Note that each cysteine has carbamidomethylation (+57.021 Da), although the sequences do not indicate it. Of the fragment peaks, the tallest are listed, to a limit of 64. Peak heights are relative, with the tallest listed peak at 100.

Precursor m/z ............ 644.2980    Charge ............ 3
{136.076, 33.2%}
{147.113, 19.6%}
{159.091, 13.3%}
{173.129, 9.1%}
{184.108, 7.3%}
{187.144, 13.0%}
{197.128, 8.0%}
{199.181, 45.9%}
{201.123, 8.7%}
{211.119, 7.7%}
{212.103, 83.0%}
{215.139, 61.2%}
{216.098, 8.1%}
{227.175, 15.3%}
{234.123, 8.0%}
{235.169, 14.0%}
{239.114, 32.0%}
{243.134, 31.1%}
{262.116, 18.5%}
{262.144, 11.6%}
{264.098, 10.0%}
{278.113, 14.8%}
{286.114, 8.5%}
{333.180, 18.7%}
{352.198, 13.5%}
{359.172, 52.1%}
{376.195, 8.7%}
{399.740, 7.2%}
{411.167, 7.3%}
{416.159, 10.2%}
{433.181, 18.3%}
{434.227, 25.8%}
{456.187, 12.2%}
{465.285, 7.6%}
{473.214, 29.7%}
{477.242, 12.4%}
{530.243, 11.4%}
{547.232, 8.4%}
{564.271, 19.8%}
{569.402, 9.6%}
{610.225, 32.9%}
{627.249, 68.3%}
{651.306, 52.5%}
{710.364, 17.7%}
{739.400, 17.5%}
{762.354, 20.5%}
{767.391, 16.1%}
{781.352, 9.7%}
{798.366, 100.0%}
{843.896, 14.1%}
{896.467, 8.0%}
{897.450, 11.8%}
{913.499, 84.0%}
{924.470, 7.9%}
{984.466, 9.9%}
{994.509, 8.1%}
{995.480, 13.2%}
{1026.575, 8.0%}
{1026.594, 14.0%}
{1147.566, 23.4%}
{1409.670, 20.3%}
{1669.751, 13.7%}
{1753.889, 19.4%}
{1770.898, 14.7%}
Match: ISDEWTSQSVFSSTSNR, 99%
Modified residues: none
Calculated monoisotopic mass: 1929.8704 Da
Mass error: +0.9 ppm
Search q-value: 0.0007
Protein's organism: Flavobacterium johnsoniae
Precursor neutral mass: 1929.872 Da
Order taken from the database: I1-S2, D3-Q8, S15-R17
Peaks accounted for:
159.091,immonium W
173.129,a2
201.123,b2
359.172,y3-17
376.195,y3
477.242,y4
564.271,y5
651.306,y6
781.352,y7-17
798.366,y7
897.450,y8
984.466,y9

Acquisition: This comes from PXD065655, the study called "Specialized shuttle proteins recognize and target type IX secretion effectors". Organism: Flavobacterium johnsoniae. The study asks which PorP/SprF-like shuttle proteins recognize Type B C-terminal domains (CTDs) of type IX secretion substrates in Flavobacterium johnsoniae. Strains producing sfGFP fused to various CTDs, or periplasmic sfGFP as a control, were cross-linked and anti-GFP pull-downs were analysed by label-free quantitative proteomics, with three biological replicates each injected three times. Sample details: strain: CJ1827 (streptomycin-resistant derivative of ATCC 17061); material: cell lysate; medium: Casitone Yeast Extract (CYE); extract: anti-GFP co-immunoprecipitation after DSSO cross-linking. Proteins were proteolysed with trypsin. The experiment used Q Exactive Plus as its mass spectrometer. Fragments with a clear isotope pattern were recalculated as singly charged ions.